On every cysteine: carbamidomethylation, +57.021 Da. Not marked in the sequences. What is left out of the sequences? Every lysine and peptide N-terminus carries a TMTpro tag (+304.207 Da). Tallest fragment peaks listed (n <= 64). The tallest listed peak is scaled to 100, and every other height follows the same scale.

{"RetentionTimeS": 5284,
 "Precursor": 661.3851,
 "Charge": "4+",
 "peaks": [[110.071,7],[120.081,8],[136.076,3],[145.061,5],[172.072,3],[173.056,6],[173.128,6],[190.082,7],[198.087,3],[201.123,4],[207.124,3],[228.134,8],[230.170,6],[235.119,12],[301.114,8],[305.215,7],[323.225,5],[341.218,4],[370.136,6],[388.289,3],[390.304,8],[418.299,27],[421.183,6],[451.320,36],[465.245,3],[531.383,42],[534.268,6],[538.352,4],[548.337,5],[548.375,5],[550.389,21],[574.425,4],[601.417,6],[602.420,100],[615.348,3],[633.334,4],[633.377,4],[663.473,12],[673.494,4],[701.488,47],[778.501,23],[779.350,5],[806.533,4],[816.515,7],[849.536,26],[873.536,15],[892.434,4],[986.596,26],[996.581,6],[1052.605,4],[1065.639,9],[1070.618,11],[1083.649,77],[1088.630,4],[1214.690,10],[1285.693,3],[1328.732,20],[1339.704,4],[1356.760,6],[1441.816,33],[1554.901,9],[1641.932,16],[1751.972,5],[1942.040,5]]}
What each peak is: 451.320 (y1 +K), 550.389 (y2 +V), 663.473 (y3 +I), 778.501 (y4 +D), 849.536 (y5 +A), 986.596 (y6 +H), 1083.649 (y7 +P), 1214.690 (y8 +M), 1328.732 (y9 +N), 1441.816 (y10 +I), 1554.901 (y11 +I), 1641.932 (y12 +S), 1942.040 (y15 +N[Deamidated]GQ), 418.299 (b1 +I), 531.383 (b2 +L), 602.420 (b3 +A), 701.488 (b4 +V), 816.515 (b5 +N[Deamidated]), 873.536 (b6 +G), 1088.630 (b8 +QS), 1065.639 (y7-18), 1751.972 (y13-18), 1070.618 (b8-18), 390.304 (a1), 574.425 (a3), 673.494 (a4), 145.061 (int. N[Deamidated]G-28), 173.056 (int. N[Deamidated]G), 173.128 (int. SI-28), 201.123 (int. SI), 207.124 (int. PH-28), 228.134 (int. IN), 235.119 (int. PH), 301.114 (int. N[Deamidated]GQ), 341.218 (int. IIN), 421.183 (int. PHAD), 534.268 (int. PHADI), 633.334 (int. PHADIV), 110.071 (imm. H), 305.215 (cleaved tag)
Proposed peptides:
  ILAVN[Deamidated]GQSIINMPHADIVK | 0.99
Precursor mass error: -0.4 ppm | Matched intensity: 86% | Cleavages seen: 18 of 18 | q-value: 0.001 | Taxon: Rattus norvegicus | Residues whose order the peaks leave open: none

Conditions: The biological material was derived from Rattus norvegicus. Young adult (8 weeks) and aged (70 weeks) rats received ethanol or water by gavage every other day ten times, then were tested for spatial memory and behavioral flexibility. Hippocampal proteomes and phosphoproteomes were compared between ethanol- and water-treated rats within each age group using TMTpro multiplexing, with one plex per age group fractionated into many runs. Recorded for this sample: material: hippocampus; time: young adult (8 weeks old at start); tmt mix: ethanol gavage and water gavage rats; fraction: 11. The proteins had been digested by trypsin. Mass spectrometer: Q Exactive HF.